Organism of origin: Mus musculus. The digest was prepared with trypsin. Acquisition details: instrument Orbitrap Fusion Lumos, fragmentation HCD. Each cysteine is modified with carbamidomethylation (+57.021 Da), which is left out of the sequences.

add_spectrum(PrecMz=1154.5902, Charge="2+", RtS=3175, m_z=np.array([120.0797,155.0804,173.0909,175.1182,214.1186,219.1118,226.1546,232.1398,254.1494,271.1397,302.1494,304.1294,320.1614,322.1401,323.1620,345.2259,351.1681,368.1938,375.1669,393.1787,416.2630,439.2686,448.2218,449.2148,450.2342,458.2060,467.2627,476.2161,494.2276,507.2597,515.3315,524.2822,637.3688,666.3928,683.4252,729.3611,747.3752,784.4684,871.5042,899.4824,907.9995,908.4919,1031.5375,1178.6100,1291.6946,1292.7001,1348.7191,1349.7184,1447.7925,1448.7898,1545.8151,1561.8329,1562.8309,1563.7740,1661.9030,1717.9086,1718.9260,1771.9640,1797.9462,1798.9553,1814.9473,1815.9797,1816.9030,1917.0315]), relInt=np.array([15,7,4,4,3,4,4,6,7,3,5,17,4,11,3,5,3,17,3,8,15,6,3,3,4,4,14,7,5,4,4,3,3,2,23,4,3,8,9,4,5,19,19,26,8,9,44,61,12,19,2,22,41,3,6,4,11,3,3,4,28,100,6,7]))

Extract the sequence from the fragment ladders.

Precursor: m/z 1154.5902; charge: 2+; neutral mass: 2307.166 Da.

The y series goes from the C-terminus, and its starting value is water plus a proton (19.018):
y1 175.1182: +156.1004 = R
y2 232.1398: +57.0216 = G
y3 345.2259: +113.0861 = L/I
y4 416.2630: +71.0371 = A
y5 515.3315: +99.0685 = V
y7 683.4252: +168.0937 = possibly A + P
y8 784.4684: +101.0432 = T
y9 871.5042: +87.0358 = S
y10 1031.5375: +160.0333 = C(+57.02)
y11 1178.6100: +147.0725 = F
y12 1291.6946: +113.0846 = L/I
y13 1348.7191: +57.0245 = G
y14 1447.7925: +99.0734 = V
y15 1561.8329: +114.0404 = N
y17 1717.9086: +156.0757 = possibly G + V
y18 1814.9473: +97.0387 = P
From: last y ion; to: whole peptide (MH+); difference: 493.23 = a stretch of undetermined residues

The b series goes from the N-terminus, and its starting value is a proton (1.007):
b? 322.1401: +321.1328 = a stretch of undetermined residues
b? 393.1787: +71.0386 = A
b? 494.2276: +101.0489 = T
b? 747.3752: +253.1476 = possibly P + R

What the steps support is {321.1328}ATP{156.0757}NVGLFCST{168.0937}VALGR; they leave the rest open. Read L as L or I.

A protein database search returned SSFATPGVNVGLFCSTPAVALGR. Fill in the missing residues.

The gap of 321.1328 is SSF, calculated 321.132.
The gap of 156.0757 is GV, calculated 156.090.
The gap of 168.0937 is PA, calculated 168.090.
Total: 2307.168 Da calculated, 2307.166 Da from the precursor.

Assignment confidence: firm, 99%
Annotated peaks:
- y_13+ isotope, 1349.7184
- y_13+, 1348.7191
- y_18+, 1814.9473
- y_11+, 1178.6100
- y_7+, 683.4252
- y_15+, 1561.8329
- y_10+, 1031.5375
- y_14+ isotope, 1448.7898
- int(PGVN), 368.1938
- b_3-H2O+, 304.1294
- immonium F, 120.0797
- y_4+, 416.2630
- int(PGVNV), 467.2627
- y_14+, 1447.7925
- b_3+, 322.1401
- y_12+ isotope, 1292.7001
- y_9+, 871.5042
- b_4+, 393.1787
- y_12+, 1291.6946
- y_8+, 784.4684
- int(PG), 155.0804
- b_5-H2O+, 476.2161
- int(PGV), 254.1494
- y_2+, 232.1398
- b_5+, 494.2276
- y_3+, 345.2259
- y_18++, 907.9995
- int(FAT-H2O), 302.1494
- y_18-NH3+ isotope, 1798.9553
- y_1+, 175.1182
- b_8-H2O+, 729.3611
- int(FAT), 320.1614
- y_5+, 515.3315
- y_17+, 1717.9086
- y_18-NH3++, 899.4824
- int(FA), 219.1118
- y_18-NH3+, 1797.9462
- int(GVN), 271.1397
- int(VN), 214.1186
- int(PGVNVG), 524.2822
- b_8+, 747.3752
- b_4-H2O+, 375.1669
- y_7-NH3+, 666.3928